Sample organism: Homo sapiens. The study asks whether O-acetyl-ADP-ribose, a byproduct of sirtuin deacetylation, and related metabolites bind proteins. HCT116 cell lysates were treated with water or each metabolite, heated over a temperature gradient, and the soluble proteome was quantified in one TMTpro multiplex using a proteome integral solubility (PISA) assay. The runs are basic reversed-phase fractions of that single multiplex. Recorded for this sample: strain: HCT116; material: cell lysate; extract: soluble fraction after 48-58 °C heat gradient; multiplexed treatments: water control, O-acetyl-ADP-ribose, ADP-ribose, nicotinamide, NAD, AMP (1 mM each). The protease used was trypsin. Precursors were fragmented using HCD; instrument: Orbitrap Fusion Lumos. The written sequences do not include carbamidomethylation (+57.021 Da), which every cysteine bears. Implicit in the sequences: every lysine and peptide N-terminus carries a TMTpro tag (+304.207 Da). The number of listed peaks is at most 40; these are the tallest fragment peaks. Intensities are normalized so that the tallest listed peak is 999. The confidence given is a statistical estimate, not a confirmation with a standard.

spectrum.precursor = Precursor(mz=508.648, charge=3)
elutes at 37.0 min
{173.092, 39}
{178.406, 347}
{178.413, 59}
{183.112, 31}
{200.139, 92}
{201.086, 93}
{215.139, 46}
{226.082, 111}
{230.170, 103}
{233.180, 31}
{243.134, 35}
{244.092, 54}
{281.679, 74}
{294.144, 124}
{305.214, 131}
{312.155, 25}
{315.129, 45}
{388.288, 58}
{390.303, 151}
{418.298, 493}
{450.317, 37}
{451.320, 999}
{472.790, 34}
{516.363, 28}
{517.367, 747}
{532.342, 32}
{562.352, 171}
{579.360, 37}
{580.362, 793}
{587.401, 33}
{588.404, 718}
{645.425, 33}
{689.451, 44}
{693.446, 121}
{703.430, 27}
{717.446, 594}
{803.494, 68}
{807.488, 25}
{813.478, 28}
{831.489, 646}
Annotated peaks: y1 at 451.320; y2 at 580.362; y3 at 693.446; y4 at 807.488; b1 at 418.298; b2 at 517.367; b3 at 588.404; b4 at 717.446; b5 at 831.489; y2-H2O at 562.352; y2-H2O^2 at 281.679; b5-H2O at 813.478; a1 at 390.303; a4 at 689.451; a5 at 803.494; internal-AE-CO at 173.092; internal-AE at 201.086; internal-LE-CO at 215.139; internal-EN-H2O at 226.082; internal-LE at 243.134; internal-EN at 244.092; internal-AEN at 315.129; whole tag at 305.214
Best match: IVAENLEK
Est. probability: 0.99
Mods: only the fixed ones; Monoisotopic mass: 1522.9216 Da; Organism: Homo sapiens; Neutral mass: 1522.922 Da